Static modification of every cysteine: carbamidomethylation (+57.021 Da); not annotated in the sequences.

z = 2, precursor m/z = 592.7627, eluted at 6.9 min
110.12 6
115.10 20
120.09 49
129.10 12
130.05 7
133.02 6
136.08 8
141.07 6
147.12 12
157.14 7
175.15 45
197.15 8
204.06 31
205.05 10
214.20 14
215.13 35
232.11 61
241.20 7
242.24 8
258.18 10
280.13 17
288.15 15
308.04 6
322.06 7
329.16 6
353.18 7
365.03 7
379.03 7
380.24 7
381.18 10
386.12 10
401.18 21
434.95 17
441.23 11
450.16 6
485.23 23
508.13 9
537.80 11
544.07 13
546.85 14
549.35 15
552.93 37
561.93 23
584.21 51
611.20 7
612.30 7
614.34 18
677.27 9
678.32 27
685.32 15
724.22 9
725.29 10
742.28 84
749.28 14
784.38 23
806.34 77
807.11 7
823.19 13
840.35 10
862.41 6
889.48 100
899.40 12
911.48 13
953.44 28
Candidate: ACFGAENLM(+15.99)R
Estimated confidence: 0.99
Modifications: oxidation on M9; Monoisotopic mass: 1183.5114 Da; Error: -0.5 ppm; Bonds covered: 7 of 9; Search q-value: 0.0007; Observed mass: 1183.511 Da; Order not shown by the fragments: A1-C2, N7-L8
Assigned peaks:
806.34 → y7
232.11 → b2
584.21 → precursor-H2O++
120.09 → immonium F
175.15 → y1
204.06 → a2
953.44 → y8
678.32 → y5
549.35 → y4
749.28 → y6
322.06 → y2
379.03 → b3
157.14 → y1-H2O

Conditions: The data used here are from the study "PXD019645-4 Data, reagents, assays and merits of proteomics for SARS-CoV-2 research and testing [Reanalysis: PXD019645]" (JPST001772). Protein digestion was performed with trypsin. Instrument = Orbitrap Fusion Lumos. The fragment scans are low resolution (about ±0.5 m/z).